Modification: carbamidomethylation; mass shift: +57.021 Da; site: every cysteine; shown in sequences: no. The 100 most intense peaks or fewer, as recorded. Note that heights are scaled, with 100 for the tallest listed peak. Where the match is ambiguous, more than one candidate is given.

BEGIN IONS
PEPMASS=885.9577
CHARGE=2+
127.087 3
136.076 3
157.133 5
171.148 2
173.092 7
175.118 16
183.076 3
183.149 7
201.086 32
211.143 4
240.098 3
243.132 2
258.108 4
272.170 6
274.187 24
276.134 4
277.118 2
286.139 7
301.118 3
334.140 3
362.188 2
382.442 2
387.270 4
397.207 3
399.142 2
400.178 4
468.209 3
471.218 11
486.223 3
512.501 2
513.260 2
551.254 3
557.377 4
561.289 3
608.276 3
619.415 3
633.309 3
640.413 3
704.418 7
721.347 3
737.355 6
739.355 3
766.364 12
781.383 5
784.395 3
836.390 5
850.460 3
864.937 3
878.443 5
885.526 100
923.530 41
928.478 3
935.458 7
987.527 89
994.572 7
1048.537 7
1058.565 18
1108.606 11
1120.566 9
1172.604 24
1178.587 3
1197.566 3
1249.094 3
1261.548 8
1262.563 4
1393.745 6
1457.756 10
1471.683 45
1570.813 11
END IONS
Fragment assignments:
- 173.092: a2
- 175.118: y1
- 183.076: b2-H2O
- 201.086: b2
- 274.187: y2
- 286.139: int LN[Deamidated]G
- 387.270: y3
- 400.178: int N[Deamidated]GLN
- 468.209: b5-H2O
- 486.223: b5
- 557.377: y5
- 640.413: y6-CH4SO
- 704.418: y6
- 766.364: b8-H2O
- 923.530: y9-CH4SO
- 935.458: b10-NH3
- 987.527: y9
- 994.572: y10-CH4SO
- 1058.565: y10
- 1108.606: y11-CH4SO
- 1172.604: y11
- 1393.745: y14-CH4SO
- 1457.756: y14
- 1570.813: y15
Assignment: EALN[Deamidated]GLNAPADM[Oxidation]GLIVR
Estimated probability: 0.98
Modified residues: deamidation on N4 and oxidation on M12; Elemental formula: C75H127N21O26S; Monoisotopic mass: 1769.8982 Da; Precursor mass error: +1.5 ppm; Residues whose order the peaks leave open: E1-A2, N4-G5, P9-D11, G13-L14

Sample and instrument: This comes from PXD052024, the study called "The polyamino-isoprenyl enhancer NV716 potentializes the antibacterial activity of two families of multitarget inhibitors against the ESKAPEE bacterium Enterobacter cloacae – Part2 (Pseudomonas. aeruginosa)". Sample from Pseudomonas aeruginosa BWHPSA046. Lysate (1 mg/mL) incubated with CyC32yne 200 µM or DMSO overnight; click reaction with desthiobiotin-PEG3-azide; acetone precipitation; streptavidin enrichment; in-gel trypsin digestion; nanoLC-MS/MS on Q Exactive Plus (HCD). Digestion was done with trypsin. Data acquired on Q Exactive Plus. The software merged each recognised isotope cluster into one peak at charge 1.